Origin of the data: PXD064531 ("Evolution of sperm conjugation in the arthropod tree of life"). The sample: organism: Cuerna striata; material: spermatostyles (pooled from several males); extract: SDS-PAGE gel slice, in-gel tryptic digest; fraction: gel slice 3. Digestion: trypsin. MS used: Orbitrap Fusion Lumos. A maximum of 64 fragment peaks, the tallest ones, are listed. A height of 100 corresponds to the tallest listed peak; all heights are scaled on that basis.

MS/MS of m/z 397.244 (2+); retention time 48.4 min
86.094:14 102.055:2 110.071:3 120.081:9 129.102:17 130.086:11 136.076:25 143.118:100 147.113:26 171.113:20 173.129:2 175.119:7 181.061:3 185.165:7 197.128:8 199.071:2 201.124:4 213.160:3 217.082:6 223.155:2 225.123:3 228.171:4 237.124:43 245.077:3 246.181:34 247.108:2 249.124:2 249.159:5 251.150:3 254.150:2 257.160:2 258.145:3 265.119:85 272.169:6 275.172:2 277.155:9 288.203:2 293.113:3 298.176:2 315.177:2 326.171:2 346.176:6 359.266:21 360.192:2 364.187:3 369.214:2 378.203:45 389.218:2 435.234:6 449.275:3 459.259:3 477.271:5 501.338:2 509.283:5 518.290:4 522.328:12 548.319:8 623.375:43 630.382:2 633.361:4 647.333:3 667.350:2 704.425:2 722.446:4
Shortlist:
- AVTYLVK, 99%
PTMs: none
Elemental formula: C38H64N8O10
Calculated mass: 792.4745 Da
Share of listed intensity explained: 82%
Cleavages seen: 6 of 6
Protein: 15-hydroxyprostaglandin dehydrogenase (g.22184, A0A1B6EI92)
Position in protein: 209-215
Precursor neutral mass: 792.473 Da
Peaks accounted for: 86.09 Imm-L/I; 129.10 y(1)-H2O; 130.09 y(1)-NH3; 136.08 Imm-Y; 143.12 a(2); 147.11 y(1); 171.11 b(2); 173.13 internal VT-CO; 185.17 internal LV-CO; 201.12 internal VT; 213.16 internal LV; 228.17 y(2)-H2O; 237.12 internal TY-CO; 246.18 y(2); 247.11 internal TY-H2O; 249.16 internal YL-CO; 254.15 b(3)-H2O; 265.12 internal TY; 277.16 internal YL; 346.18 internal VTY-H2O; 359.27 y(3); 360.19 internal TYL-H2O; 364.19 internal VTY; 378.20 internal TYL; 477.27 internal VTYL; 522.33 y(4); 623.38 y(5); 722.45 y(6)